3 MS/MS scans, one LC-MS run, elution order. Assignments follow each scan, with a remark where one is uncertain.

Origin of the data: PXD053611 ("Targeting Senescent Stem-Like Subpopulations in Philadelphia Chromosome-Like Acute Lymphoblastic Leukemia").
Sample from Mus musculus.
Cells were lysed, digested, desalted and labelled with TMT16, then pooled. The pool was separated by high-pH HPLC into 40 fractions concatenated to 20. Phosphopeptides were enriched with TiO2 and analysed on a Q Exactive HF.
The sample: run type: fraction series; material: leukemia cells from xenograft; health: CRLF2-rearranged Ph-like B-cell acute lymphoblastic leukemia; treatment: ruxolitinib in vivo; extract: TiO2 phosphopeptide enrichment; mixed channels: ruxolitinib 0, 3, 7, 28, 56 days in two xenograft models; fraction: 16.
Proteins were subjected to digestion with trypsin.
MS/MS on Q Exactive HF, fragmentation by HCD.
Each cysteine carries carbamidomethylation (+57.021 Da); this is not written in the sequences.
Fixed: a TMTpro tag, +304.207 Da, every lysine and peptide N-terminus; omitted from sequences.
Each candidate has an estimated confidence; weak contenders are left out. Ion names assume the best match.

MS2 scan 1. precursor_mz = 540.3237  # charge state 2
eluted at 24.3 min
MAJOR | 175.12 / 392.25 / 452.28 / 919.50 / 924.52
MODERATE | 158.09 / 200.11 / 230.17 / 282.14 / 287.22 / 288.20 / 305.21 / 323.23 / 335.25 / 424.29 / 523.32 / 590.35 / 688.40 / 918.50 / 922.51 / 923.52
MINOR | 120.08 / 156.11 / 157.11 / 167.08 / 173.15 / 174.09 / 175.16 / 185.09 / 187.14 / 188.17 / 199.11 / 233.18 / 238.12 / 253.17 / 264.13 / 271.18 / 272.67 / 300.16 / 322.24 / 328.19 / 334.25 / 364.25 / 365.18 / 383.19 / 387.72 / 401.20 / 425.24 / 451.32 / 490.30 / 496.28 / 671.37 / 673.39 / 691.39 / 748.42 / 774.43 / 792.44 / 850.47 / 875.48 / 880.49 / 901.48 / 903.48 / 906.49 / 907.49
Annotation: 175.12: y1 | 392.25: b1 | 305.21: cleaved tag | 158.09: y1-NH3 | 688.40: y6 | 288.20: y2 | 282.14: int PTT-H2O | 590.35: b3 | 673.39: b4-H2O | 671.37: y6-NH3 | 691.39: b4 | 774.43: b5-H2O | 271.18: y2-NH3 | 157.11: y1-H2O | 364.25: a1 | 792.44: b5 | 490.30: y4 | 401.20: int PTTT | 300.16: int PTT
Best match: SPTTTLR (65%)

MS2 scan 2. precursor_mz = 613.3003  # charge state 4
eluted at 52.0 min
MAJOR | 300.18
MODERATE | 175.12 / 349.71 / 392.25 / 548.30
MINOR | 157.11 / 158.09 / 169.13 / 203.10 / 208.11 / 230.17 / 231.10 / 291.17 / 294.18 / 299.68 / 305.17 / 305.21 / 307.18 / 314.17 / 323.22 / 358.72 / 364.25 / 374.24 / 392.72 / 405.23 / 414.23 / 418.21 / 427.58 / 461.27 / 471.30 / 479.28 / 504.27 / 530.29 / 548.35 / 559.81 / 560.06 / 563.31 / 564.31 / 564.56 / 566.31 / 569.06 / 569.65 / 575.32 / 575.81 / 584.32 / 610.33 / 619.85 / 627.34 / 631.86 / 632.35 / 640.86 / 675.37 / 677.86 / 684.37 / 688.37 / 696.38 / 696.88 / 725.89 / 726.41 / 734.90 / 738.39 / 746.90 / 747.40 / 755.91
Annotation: none made
Best match: unknown

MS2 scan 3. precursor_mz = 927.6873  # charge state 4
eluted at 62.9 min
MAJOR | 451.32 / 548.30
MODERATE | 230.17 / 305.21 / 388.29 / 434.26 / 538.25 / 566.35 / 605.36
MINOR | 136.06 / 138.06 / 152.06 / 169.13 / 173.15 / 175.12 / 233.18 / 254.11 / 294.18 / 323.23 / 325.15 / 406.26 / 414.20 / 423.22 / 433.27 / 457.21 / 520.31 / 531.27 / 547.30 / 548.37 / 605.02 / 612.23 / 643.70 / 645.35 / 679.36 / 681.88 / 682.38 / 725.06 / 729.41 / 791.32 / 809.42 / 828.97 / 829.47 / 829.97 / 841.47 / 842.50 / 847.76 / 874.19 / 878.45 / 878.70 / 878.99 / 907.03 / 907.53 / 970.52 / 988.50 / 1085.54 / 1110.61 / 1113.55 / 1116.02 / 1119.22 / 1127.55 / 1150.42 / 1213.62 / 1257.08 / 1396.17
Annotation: none made
Best match: none found